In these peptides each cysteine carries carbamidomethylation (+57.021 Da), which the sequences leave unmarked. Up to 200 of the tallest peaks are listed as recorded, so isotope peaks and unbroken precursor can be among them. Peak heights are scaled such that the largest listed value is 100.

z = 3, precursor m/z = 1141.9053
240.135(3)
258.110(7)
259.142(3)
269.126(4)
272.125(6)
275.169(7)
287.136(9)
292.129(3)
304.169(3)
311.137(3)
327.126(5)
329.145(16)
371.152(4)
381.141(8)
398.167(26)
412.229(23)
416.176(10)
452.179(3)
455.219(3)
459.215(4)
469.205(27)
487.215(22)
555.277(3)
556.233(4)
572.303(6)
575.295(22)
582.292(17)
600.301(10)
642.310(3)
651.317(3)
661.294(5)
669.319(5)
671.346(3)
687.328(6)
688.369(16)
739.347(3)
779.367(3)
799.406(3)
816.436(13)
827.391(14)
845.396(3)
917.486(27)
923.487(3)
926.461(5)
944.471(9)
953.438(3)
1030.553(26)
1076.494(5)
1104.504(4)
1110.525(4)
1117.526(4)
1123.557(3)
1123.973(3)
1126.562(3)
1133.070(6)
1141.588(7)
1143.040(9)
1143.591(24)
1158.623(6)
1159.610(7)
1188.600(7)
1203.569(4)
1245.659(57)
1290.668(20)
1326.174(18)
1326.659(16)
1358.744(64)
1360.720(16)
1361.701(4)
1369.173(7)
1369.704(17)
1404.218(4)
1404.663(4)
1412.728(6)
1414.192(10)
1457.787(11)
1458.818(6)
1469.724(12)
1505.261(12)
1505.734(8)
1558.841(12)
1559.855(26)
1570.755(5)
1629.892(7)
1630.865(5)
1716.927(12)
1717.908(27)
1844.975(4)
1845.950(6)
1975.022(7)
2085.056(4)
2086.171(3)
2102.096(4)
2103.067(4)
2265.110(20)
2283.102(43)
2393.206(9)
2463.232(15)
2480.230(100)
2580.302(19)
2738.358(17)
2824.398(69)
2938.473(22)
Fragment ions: {"275.169": "y2", "412.229": "y3", "575.295": "y4", "688.369": "y5", "816.436": "y6", "917.486": "y7", "1030.553": "y8", "1158.623": "y9", "1245.659": "y10", "1358.744": "y11", "1457.787": "y12", "1558.841": "y13", "1629.892": "y14", "1716.927": "y15", "1844.975": "y16", "2102.096": "y18", "2265.110": "y19", "1133.070": "y19++", "2393.206": "y20", "2480.230": "y21", "1369.173": "y24++", "2824.398": "y25", "1412.728": "y25++", "287.136": "b4", "416.176": "b5", "487.215": "b6", "600.301": "b7", "687.328": "b8", "845.396": "b10", "944.471": "b11", "671.346": "y5-NH3", "799.406": "y6-NH3", "2085.056": "y18-NH3", "1188.600": "y20-NH3++", "2463.232": "y21-NH3", "1404.218": "y25-NH3++", "269.126": "b4-H2O", "398.167": "b5-H2O", "469.205": "b6-H2O", "582.292": "b7-H2O", "669.319": "b8-H2O", "827.391": "b10-H2O", "926.461": "b11-H2O", "259.142": "a4", "459.215": "a6", "572.303": "a7", "258.110": "QE internal", "272.125": "AEA internal", "292.129": "QY internal", "329.145": "AGAE internal"}
Possible identities:
1) SAGAEALSSAVSQYQEQSATVLSQLTQLYHQK (confident)
Modifications: none
Molecular formula: C147H235N41O53
Theoretical neutral mass: 3422.6954 Da
Mass error: -0.4 ppm
Share of listed intensity explained: 62%
Bonds covered: 25 of 31
Organism: Danio rerio
Precursor neutral mass: 3422.694 Da

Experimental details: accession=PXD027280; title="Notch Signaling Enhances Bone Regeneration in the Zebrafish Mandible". The sample analysed here came from Danio rerio. Conditions of this sample: material: regenerating mandible tissue. Proteins were proteolysed with trypsin. Analysis was carried out on Q Exactive HF. Processing: isotope clusters collapsed and converted to charge 1; other peaks left as measured.